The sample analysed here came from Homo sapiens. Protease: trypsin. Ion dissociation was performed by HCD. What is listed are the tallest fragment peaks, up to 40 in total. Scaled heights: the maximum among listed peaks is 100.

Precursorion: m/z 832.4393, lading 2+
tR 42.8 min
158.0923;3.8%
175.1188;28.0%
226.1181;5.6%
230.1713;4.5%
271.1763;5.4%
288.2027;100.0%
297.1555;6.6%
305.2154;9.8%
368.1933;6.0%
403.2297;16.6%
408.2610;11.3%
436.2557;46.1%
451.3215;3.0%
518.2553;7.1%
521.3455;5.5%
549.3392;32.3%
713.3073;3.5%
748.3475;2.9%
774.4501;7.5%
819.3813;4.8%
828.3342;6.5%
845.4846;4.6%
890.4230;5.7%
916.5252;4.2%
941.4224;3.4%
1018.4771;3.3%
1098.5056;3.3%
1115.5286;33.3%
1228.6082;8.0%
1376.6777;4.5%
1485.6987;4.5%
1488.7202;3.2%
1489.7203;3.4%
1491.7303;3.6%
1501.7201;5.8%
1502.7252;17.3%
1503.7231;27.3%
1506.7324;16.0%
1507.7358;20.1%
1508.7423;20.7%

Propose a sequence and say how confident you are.
(+304.21)-MLPQAATEDDIR [0.99]

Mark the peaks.
158.0923 (y1-NH3) | 175.1188 (y1) | 226.1181 (PQ internal) | 271.1763 (y2-NH3) | 288.2027 (y2) | 297.1555 (PQA internal) | 305.2154 (intact tag) | 368.1933 (PQAA internal) | 403.2297 (y3) | 408.2610 (a1) | 436.2557 (b1) | 518.2553 (y4) | 521.3455 (a2) | 549.3392 (b2) | 748.3475 (y6) | 774.4501 (b4) | 819.3813 (y7) | 845.4846 (b5) | 890.4230 (y8) | 916.5252 (b6) | 1018.4771 (y9) | 1098.5056 (y10-NH3) | 1115.5286 (y10) | 1228.6082 (y11) | 1376.6777 (b10)

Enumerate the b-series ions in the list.
b1, b2, b4, b5, b6 and b10.

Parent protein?
RNA-binding protein 10 (RBM10, P98175), residues 135 to 146.

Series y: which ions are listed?
y1, y2, y3, y4, y6, y7, y8, y9, y10 and y11.

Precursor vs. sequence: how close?
m/z (calc) = 832.4359; error = +4.1 ppm.